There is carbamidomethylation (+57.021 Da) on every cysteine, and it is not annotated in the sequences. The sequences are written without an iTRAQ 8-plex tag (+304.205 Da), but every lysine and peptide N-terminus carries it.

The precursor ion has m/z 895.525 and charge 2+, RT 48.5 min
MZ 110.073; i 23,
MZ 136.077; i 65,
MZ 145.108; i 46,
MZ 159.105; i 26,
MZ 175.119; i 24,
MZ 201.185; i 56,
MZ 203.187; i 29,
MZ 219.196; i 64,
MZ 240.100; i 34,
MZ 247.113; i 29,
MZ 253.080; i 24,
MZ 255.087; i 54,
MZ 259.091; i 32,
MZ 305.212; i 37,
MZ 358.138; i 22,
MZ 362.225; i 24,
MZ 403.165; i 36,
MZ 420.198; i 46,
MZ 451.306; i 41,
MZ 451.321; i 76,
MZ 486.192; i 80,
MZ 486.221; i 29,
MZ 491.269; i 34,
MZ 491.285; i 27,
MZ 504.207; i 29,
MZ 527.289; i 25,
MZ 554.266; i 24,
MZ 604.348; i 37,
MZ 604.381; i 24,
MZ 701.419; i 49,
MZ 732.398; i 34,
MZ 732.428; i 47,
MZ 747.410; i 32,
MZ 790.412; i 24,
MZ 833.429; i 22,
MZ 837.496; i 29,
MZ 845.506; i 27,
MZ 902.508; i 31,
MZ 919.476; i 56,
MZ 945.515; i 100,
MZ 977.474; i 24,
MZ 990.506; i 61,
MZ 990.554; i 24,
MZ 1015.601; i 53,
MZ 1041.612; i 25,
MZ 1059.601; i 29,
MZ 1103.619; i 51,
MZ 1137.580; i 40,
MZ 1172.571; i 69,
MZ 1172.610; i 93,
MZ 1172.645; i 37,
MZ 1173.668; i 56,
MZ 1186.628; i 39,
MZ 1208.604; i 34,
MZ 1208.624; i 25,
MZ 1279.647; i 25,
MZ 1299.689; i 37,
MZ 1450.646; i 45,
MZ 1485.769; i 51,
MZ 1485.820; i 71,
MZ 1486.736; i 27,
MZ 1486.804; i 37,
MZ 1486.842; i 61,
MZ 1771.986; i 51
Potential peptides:
* GELQLGILIENMR	high
Modifications: only the fixed ones; Formula: C71[13C]7H136N21[15N]O23S; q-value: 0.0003; Neutral mass: 1789.035 Da; Stretches of unproven order: G1-E2, L8-E10, N11-M12
Ions assigned: y(1) = 175.119, cleaved tag = 305.212, y(3) = 420.198, b(2) = 491.269, b(3) = 604.348, b(4) = 732.428, b(5) = 845.506, b(6) = 902.508, y(8) = 945.515, b(7) = 1015.601

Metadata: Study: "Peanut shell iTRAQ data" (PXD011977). Sampled organism(s): Arachis hypogaea. Sample details: run type: fraction series; material: shell; extract: high-pH reversed-phase peptide fraction; itraq channels: mixed treatment conditions. For digestion, trypsin was used. The instrument was TripleTOF 5600.